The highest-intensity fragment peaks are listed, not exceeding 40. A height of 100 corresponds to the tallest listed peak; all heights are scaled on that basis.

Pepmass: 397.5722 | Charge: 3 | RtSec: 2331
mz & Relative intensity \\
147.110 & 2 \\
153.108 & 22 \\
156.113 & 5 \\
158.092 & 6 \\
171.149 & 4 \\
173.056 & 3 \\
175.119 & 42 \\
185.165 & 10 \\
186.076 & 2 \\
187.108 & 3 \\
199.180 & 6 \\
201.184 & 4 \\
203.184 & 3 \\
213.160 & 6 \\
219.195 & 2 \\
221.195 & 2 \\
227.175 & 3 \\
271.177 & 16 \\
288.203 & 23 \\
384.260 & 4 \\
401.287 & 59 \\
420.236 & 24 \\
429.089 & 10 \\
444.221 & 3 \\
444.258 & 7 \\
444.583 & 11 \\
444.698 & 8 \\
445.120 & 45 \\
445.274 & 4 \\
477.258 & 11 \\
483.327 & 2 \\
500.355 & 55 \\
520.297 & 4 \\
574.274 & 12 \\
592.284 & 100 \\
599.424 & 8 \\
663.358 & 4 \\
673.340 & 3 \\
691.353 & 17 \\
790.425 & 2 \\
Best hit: (+304.21)-DGDVVILR 99%
Modified residues: an iTRAQ 8-plex tag on the N-terminus; Formula: C45[13C]7H91N14[15N]O16; Theoretical neutral mass: 1189.6973 Da; Matched intensity: 75%; Bonds covered: 7 of 7; Observed mass: 1189.695 Da
Ions assigned: {"175.119": "y1", "288.203": "y2", "401.287": "y3", "500.355": "y4", "599.424": "y5", "420.236": "b1", "477.258": "b2", "592.284": "b3", "691.353": "b4", "790.425": "b5", "158.092": "y1-NH3", "271.177": "y2-NH3", "384.260": "y3-NH3", "483.327": "y4-NH3", "574.274": "b3-H2O", "673.340": "b4-H2O", "663.358": "a4", "173.056": "int(GD)", "185.165": "int(VI-CO)", "199.180": "int(IL-CO)", "213.160": "int(VI)", "227.175": "int(IL)"}

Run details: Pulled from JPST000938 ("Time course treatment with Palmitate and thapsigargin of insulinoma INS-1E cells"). Sampled organism(s): Rattus rattus. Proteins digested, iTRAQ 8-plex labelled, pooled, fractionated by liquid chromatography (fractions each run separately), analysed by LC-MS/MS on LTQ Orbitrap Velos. Recorded for this sample: material: INS-1E insulinoma cells; strain: INS-1E. Enzyme: trypsin. Run on LTQ Orbitrap Velos, fragmented with HCD.